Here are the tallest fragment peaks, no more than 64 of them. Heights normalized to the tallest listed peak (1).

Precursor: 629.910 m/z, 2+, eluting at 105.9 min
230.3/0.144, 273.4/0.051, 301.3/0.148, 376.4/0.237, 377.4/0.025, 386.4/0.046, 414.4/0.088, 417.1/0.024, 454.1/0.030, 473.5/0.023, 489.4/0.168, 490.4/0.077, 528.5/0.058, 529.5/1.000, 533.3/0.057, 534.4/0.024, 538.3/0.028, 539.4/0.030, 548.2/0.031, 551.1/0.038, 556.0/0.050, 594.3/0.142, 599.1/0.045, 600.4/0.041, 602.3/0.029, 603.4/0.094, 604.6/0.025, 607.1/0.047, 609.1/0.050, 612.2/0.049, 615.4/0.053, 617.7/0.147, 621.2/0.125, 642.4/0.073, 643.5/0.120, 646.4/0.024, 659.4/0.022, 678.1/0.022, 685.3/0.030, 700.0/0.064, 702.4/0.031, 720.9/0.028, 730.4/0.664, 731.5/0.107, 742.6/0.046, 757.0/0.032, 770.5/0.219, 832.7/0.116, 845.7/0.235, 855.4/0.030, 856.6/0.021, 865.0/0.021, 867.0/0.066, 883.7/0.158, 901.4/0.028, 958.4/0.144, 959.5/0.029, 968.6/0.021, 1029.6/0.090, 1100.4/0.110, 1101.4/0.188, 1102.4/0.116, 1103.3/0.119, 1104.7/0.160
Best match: (+229.16)-AIDLQIK(+229.16) (0.99)
Chemical formula: C52[13C]8H105N11[15N]2O15 | Calculated monoisotopic mass: 1257.8062 Da | Share of listed intensity explained: 56% | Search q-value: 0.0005 | Species: Homo sapiens | Precursor neutral mass: 1257.805 Da | Residues the ladder does not order: none
Peak annotations: a1 at 273.4 | b1 at 301.3 | y1 at 376.4 | y1 iso1 at 377.4 | a2 at 386.4 | b2 at 414.4 | y2 at 489.4 | b3 at 529.5 | y3-NH3 at 600.4 | y3 at 617.7 | prec-H2O²⁺ at 621.2 | b4 at 642.4 | y4 at 730.4 | y4 iso1 at 731.5 | a5 at 742.6 | b5 at 770.5 | y5 at 845.7 | b6 at 883.7

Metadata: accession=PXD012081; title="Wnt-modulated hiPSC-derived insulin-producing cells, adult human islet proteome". Taxonomy: Homo sapiens. Proteins were proteolysed with trypsin. MS instrument: Orbitrap Fusion | fragmentation: CID. Expect fragment mass errors of up to 0.5 m/z.